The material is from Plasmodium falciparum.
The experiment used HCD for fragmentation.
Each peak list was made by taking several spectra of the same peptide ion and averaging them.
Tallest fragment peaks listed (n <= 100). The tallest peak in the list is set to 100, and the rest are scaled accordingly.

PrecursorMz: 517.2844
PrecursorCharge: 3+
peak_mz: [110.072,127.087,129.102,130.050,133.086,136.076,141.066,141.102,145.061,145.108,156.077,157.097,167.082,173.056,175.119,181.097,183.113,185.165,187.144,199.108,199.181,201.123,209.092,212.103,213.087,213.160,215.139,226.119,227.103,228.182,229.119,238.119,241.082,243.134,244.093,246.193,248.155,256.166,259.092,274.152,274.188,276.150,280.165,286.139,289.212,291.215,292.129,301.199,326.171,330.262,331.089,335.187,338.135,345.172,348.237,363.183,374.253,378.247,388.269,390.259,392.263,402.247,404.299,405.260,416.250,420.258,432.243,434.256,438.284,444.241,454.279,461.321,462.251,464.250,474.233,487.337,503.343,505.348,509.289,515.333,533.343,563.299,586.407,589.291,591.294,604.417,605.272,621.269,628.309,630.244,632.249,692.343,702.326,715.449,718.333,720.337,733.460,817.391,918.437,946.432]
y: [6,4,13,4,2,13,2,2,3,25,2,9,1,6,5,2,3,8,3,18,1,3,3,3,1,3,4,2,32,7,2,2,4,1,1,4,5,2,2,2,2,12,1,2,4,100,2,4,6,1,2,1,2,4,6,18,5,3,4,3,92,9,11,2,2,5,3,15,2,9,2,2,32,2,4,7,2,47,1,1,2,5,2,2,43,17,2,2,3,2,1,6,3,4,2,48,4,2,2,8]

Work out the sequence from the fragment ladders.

Charge 3+ and m/z 517.2844 put the neutral mass of the precursor at 1548.831 Da.

From a start of water plus a proton (19.018), the y ions read from the C-terminal end:
y1 291.215: +272.197 = K(+144.10)
y2 392.263: +101.048 = T
y3 505.348: +113.085 = L/I
y4 604.417: +99.069 = V
y5 733.460: +129.043 = E
The whole peptide (MH+) lies 816.38 above the last y ion, matching an unread stretch

Reading from the N-terminal end, the b series starts at a proton (1.007):
b1 276.150: +275.143 = M with the terminal +144.10
b2 363.183: +87.033 = S
b3 462.251: +99.068 = V
b4 591.294: +129.043 = E
b5 720.337: +129.043 = E
b6 817.391: +97.054 = P
b7 946.432: +129.041 = E

This spectrum was matched to [iTRAQ4plex]-MSVEEPEVLTK[iTRAQ4plex], which has a computed mass of 1548.831 Da. Caveat: nothing in these steps tells L from I.

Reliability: 0.99
What each peak is:
291.215  y(1)
392.263  y(2)
505.348  y(3)
604.417  y(4)
733.460  y(5)
276.150  b(1)
363.183  b(2)
462.251  b(3)
591.294  b(4)
720.337  b(5)
817.391  b(6)
946.432  b(7)
274.188  y(1)-17
374.253  y(2)-18
487.337  y(3)-18
586.407  y(4)-18
715.449  y(5)-18
345.172  b(2)-18
444.241  b(3)-18
702.326  b(5)-18
248.155  a(1)
335.187  a(2)
434.256  a(3)
563.299  a(4)
692.343  a(5)
918.437  a(7)
185.165  VL-28 internal
187.144  LT-28 internal
199.108  EP-28 internal
201.123  VE-28 internal
209.092  EP-18 internal
213.160  VL internal
215.139  LT internal
227.103  EP internal
229.119  VE internal
241.082  EE-18 internal
259.092  EE internal
326.171  PEV internal
145.108  intact tag